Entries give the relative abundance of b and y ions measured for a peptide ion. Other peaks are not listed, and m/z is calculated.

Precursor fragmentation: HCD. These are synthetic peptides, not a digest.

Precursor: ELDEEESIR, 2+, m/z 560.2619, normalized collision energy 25
175.1190 <23> <y(1)>
243.1339 <24> <b(2)>
288.2030 <13> <y(2)>
358.1609 <3> <b(3)>
375.2350 <50> <y(3)>
381.6851 <2> <y(6)(2+)>
439.1985 <11> <y(7)(2+)>
487.2035 <2> <b(4)>
495.7405 <6> <y(8)(2+)>
504.2776 <64> <y(4)>
633.3203 <70> <y(5)>
762.3629 <32> <y(6)>
877.3898 <100> <y(7)>
990.4738 <2> <y(8)>

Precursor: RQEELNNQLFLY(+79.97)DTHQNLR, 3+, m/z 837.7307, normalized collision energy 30
175.1190 <21> <y(1)>
285.1670 <5> <b(2)>
288.2030 <14> <y(2)>
334.1854 <23> <y(5)(2+)>
384.7092 <16> <y(6)(2+)>
402.2459 <28> <y(3)>
414.2096 <12> <b(3)>
442.2227 <11> <y(7)(2+)>
442.7147 <63> <b(7)(2+)>
506.7440 <90> <b(8)(2+)>
530.3045 <43> <y(4)>
543.2521 <39> <b(4)>
563.2860 <34> <b(9)(2+)>
563.7375 <29> <y(8)(2+)>
620.2795 <71> <y(9)(2+)>
636.8202 <11> <b(10)(2+)>
656.3362 <44> <b(5)>
667.3634 <34> <y(5)>
693.8137 <85> <y(10)(2+)>
750.3558 <21> <y(11)(2+)>
768.4111 <42> <y(6)>
770.3792 <68> <b(6)>
883.4380 <60> <y(7)>
884.4221 <55> <b(7)>
991.4438 <4> <b(15)(2+)>
1012.4807 <84> <b(8)>
1055.4731 <5> <b(16)(2+)>
1125.5647 <100> <b(9)>
1126.4678 <86> <y(8)>
1239.5518 <82> <y(9)>
1272.6332 <41> <b(10)>
1385.7172 <6> <b(11)>
1386.6202 <78> <y(10)>
1499.7042 <17> <y(11)>

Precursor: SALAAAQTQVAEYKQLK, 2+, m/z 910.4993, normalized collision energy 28
147.1128 <15> <y(1)>
159.0764 <16> <b(2)>
260.1969 <22> <y(2)>
272.1605 <95> <b(3)>
343.1976 <86> <b(4)>
388.2554 <29> <y(3)>
414.2347 <66> <b(5)>
485.2718 <49> <b(6)>
516.3504 <33> <y(4)>
604.3377 <3> <y(10)(2+)>
613.3304 <20> <b(7)>
668.3670 <16> <y(11)(2+)>
679.4138 <41> <y(5)>
703.8856 <49> <y(12)(2+)>
714.3781 <18> <b(8)>
739.4041 <40> <y(13)(2+)>
774.9227 <57> <y(14)(2+)>
780.9045 <3> <b(15)(2+)>
808.4564 <38> <y(6)>
831.4647 <46> <y(15)(2+)>
837.4465 <4> <b(16)(2+)>
842.4366 <6> <b(9)>
866.9832 <4> <y(16)(2+)>
879.4935 <90> <y(7)>
941.5051 <18> <b(10)>
978.5618 <59> <y(8)>
1012.5422 <7> <b(11)>
1106.6205 <51> <y(9)>
1141.5848 <8> <b(12)>
1207.6681 <100> <y(10)>
1335.7267 <72> <y(11)>
1406.7638 <94> <y(12)>
1477.8009 <49> <y(13)>
1548.8380 <22> <y(14)>
1560.8016 <10> <b(15)>
1673.8857 <7> <b(16)>

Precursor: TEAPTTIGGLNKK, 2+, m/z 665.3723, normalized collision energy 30
147.1128 <8> <y(1)>
231.0975 <74> <b(2)>
275.2078 <3> <y(2)>
302.1347 <27> <b(3)>
389.2507 <4> <y(3)>
415.7584 <1> <y(8)(2+)>
466.2822 <5> <y(9)(2+)>
514.8086 <100> <y(10)(2+)>
550.3271 <64> <y(11)(2+)>
559.3562 <6> <y(5)>
601.2828 <1> <b(6)>
614.8484 <4> <y(12)(2+)>
616.3777 <36> <y(6)>
729.4617 <16> <y(7)>
830.5094 <21> <y(8)>
931.5571 <19> <y(9)>
1028.6099 <71> <y(10)>
1099.6470 <22> <y(11)>